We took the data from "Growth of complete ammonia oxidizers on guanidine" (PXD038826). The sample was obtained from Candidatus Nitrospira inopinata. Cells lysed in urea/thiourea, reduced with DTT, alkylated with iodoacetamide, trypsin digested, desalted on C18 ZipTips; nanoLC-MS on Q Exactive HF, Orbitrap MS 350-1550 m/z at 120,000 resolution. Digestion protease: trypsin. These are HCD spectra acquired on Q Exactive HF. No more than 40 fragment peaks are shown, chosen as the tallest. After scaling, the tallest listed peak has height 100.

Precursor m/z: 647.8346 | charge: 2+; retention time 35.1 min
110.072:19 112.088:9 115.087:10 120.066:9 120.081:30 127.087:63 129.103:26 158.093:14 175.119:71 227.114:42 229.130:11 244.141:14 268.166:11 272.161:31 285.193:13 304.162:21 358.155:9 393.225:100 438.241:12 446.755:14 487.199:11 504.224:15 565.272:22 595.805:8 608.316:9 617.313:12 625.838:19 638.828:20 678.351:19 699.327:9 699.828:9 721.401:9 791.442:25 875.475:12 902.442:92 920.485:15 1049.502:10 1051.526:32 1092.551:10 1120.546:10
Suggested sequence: SRMELLGDFAR
Estimated confidence: 0.99
Other candidates: none close
Monoisotopic mass: 1293.6500 Da | Precursor mass error: +3.6 ppm | Explained intensity: 65% | Backbone bonds with an ion: 8 of 10
Explained peaks: 393.225 y3+ | 902.442 b8+ | 175.119 y1+ | 227.114 b2-NH3+ | 1051.526 y9+ | 120.081 imm F | 791.442 y7+ | 565.272 y5+ | 638.828 precursor-H2O++ | 920.485 y8+ | 504.224 b4+ | 244.141 b2+ | 158.093 y1-NH3+ | 617.313 b5+ | 487.199 b4-NH3+ | 229.130 y2-NH3+ | 1049.502 b9+ | 1120.546 b10+ | 1092.551 a10+ | 112.088 imm R-NH3 | 358.155 b3-NH3+ | 595.805 y10-NH3++